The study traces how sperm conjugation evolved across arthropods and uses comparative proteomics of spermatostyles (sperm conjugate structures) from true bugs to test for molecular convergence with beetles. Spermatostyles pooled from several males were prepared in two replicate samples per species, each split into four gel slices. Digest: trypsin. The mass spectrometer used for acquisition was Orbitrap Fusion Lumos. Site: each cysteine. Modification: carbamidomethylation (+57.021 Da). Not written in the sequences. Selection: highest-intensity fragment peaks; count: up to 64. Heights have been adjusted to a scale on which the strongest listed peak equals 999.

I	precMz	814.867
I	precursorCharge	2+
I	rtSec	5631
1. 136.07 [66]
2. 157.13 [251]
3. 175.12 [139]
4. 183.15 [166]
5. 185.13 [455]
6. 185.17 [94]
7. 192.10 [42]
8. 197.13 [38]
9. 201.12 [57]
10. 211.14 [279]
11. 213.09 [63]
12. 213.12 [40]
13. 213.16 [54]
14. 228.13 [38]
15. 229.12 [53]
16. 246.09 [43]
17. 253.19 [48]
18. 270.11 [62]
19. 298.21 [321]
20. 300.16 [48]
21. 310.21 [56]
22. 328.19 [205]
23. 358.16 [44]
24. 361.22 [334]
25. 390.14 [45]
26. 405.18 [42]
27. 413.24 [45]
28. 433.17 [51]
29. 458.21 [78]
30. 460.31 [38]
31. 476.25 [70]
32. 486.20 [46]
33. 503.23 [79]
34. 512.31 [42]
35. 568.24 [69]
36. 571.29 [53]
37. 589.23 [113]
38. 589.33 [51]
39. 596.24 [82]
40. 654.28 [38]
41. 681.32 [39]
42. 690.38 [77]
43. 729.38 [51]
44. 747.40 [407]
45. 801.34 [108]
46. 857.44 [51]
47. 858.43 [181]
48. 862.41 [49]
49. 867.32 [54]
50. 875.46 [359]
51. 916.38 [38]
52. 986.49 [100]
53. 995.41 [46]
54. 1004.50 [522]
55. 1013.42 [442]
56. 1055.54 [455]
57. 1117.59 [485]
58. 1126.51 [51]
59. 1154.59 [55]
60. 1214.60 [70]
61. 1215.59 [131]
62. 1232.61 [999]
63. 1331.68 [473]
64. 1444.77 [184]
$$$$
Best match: SGMNLLPDFNDYDK
P(correct): 0.90
Other candidates: n/a
Modified residues: none
Explained intensity: 10%
Bond coverage: 6 of 13
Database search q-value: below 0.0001
Source protein: EF-hand domain-containing protein (g.40042, A0A1B6FG69)
Position in protein: 83-96
Order taken from the database: S1-N4, N10-K14
Peak assignments: y5 = 654.28; y6 = 801.34; y7 = 916.38; y8 = 1013.42; y9 = 1126.51; b4 = 390.14; b5 = 503.23; y8-18 = 995.41; b5-17 = 486.20; immonium Y = 136.07
Likely also present: AILVDLEQGTLDSVR [z=2] - y1 = 175.12; b2 = 185.13; b3 = 298.21; y3 = 361.22; y4 = 476.25; b5 = 512.31; y6 = 690.38; y7 = 747.40; y8 = 875.46; y9 = 1004.50; y10 = 1117.59; y11 = 1232.61; y12 = 1331.68; y13 = 1444.77